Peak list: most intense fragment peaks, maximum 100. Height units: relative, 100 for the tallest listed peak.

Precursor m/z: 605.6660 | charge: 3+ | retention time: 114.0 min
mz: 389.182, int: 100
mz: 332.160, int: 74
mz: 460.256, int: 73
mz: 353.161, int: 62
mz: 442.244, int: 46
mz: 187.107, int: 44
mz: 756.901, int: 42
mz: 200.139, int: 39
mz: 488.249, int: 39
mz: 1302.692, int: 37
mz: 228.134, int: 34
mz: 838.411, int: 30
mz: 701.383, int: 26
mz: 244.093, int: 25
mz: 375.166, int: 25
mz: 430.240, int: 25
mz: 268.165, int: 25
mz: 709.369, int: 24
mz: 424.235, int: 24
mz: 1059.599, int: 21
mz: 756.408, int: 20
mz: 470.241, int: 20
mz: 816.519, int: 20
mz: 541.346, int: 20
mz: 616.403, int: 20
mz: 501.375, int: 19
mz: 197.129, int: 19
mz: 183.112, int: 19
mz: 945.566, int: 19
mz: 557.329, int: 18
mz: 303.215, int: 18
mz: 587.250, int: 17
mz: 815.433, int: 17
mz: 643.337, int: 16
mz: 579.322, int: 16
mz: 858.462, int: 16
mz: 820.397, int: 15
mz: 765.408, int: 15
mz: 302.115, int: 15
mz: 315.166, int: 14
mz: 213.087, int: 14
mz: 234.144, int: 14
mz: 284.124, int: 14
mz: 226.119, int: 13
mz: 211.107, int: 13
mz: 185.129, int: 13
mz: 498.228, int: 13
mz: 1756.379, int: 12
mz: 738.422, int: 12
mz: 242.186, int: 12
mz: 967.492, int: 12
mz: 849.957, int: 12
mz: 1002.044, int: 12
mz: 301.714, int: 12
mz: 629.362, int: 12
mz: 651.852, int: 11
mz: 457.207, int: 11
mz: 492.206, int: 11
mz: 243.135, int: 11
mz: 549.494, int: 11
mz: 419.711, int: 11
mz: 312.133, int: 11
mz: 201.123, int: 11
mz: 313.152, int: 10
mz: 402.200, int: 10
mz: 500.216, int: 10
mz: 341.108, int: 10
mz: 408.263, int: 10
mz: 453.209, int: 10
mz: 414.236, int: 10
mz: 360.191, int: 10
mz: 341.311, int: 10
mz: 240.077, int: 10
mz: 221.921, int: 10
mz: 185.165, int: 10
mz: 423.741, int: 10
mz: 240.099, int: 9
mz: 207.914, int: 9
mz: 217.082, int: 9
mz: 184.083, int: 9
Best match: VSVQVNENESIDKLLK - confident, 99%
Precursor mass error: -1.3 ppm | Explained intensity: 26% | Bond coverage: 10 of 15 | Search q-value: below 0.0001 | Source protein: Small ribosomal subunit protein bS21 (rpsU, Q8KB70) | Measured neutral mass: 1813.976 Da
Interpreted peaks: b2 at 187.11, y13-NH3²⁺ at 756.90, y11 at 1302.69, y12²⁺ at 701.38, b3-H2O at 268.17, y9 at 1059.60, y13-H2O²⁺ at 756.41, y7 at 816.52, y5 at 616.40, y4 at 501.38, y8 at 945.57, y11-NH3²⁺ at 643.34, y15²⁺ at 858.46, y13²⁺ at 765.41, int SVQ at 315.17, y2-H2O at 242.19, y15-NH3²⁺ at 849.96, y11²⁺ at 651.85, int VNEN at 457.21, b4 at 414.24

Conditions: Source species: Chlorobaculum tepidum TLS. The digestion used trypsin. Fragmented by HCD.